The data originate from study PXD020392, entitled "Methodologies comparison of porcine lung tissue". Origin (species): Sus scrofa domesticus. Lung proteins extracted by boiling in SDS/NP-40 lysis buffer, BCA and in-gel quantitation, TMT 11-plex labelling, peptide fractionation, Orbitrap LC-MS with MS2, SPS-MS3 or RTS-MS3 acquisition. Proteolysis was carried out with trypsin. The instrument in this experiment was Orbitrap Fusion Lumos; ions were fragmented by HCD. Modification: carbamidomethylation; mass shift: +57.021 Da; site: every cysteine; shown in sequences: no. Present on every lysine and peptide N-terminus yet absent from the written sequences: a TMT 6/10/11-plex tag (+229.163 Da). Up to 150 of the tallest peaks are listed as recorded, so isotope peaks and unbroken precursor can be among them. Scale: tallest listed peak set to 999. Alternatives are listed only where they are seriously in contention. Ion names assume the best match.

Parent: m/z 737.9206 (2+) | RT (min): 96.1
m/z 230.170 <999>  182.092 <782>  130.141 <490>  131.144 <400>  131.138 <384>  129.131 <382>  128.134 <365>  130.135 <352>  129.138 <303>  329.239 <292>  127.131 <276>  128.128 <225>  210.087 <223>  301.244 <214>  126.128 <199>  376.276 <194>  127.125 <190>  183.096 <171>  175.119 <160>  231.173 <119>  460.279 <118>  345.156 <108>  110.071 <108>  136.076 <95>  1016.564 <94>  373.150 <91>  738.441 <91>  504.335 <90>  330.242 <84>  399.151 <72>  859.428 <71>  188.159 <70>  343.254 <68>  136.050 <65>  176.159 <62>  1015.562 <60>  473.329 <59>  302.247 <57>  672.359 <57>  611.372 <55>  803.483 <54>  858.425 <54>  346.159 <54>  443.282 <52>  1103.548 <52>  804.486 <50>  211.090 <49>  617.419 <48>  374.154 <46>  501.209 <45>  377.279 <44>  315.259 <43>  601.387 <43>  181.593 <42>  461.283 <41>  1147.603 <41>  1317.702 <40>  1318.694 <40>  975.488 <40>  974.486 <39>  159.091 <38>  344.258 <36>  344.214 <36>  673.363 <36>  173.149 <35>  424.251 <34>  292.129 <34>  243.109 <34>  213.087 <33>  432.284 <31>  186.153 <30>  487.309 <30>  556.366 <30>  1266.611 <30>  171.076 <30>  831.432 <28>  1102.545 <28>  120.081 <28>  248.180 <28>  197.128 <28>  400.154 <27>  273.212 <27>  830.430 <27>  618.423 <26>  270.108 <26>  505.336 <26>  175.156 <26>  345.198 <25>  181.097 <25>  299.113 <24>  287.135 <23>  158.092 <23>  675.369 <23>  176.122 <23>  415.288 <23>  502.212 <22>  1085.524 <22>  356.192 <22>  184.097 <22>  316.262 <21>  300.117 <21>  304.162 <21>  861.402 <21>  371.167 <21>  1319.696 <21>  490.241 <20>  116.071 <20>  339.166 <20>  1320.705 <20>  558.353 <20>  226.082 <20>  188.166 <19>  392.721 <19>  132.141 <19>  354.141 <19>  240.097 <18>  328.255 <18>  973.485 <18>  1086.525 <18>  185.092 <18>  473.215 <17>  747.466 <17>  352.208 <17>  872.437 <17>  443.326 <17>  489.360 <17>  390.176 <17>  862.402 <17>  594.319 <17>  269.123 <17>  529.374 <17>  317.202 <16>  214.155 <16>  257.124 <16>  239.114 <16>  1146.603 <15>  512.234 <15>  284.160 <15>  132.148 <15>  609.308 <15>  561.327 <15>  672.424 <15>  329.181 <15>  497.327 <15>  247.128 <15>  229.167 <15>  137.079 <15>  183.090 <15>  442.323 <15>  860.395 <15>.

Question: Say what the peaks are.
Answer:
reporter ion	126.128
reporter ion	127.125
reporter ion	127.131
reporter ion	128.128
reporter ion	128.134
reporter ion	129.131
reporter ion	129.138
reporter ion	130.135
reporter ion	130.141
reporter ion	131.138
reporter ion	131.144
reporter ion isotope	132.141
reporter ion isotope	132.148
tag ion	230.170
tag ion isotope	231.173
int. PN(+0.98)G	270.108
a1	301.244
a1 isotope	302.247
b1	329.239
b1 isotope	330.242
y1	376.276
y1 isotope	377.279
int. PN(+0.98)GE	399.151
int. PN(+0.98)GE isotope	400.154
a2	432.284
b2	460.279
b2 isotope	461.283
y2-NH3	487.309
y2	504.335
y2 isotope	505.336
int. PN(+0.98)GEI	512.234
y3	617.419
y3 isotope	618.423
b4	672.359
b4 isotope	673.363
y5	803.483
y5 isotope	804.486
a6	830.430
a6 isotope	831.432
b6	858.425
y7	1015.562
y8	1146.603

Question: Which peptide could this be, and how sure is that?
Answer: {"VMPN(+0.98)GEIQK": "98%"}

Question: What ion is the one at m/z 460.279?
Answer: At m/z 460.279 the ion is b2, which denotes the first 2 residues (VM), charge 1+.

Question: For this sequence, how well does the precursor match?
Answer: With a calculated m/z of 737.9206, the error comes to 0.0 ppm.

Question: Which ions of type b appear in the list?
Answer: b1, b2, b4 and b6.

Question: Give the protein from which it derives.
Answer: Phenylalanine--tRNA ligase beta subunit (FARSB, A0A8D0RCC4), residues 99 to 107 (shared; other genes: 12).